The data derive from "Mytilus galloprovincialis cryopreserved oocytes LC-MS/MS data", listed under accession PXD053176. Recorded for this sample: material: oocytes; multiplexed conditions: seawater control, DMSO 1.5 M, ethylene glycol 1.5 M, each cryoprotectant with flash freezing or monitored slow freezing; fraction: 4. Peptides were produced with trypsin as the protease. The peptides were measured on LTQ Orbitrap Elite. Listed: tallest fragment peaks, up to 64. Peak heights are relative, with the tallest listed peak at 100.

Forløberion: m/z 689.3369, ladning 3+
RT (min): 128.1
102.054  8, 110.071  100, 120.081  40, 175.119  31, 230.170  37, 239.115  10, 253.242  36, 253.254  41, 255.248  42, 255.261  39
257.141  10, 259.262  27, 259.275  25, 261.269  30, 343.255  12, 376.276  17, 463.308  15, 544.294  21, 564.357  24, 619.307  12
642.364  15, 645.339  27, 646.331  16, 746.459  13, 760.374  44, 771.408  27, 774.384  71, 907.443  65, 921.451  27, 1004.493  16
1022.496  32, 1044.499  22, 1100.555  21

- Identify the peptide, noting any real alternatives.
  1) (tmt)-QGETEFTHFNWLGDR - 0.99

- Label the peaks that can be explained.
  102.054 imm E; 110.071 imm H; 120.081 imm F; 175.119 y1; 230.170 cleaved tag; 239.115 int(TH); 544.294 b3; 645.339 b4; 646.331 y5; 760.374 y6; 774.384 b5; 907.443 y7; 921.451 b6; 1004.493 b7-H2O; 1022.496 b7; 1044.499 y8

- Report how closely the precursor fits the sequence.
  Calculated m/z: 689.3358; error: +1.6 ppm.

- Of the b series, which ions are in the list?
  b3, b4, b5, b6 and b7.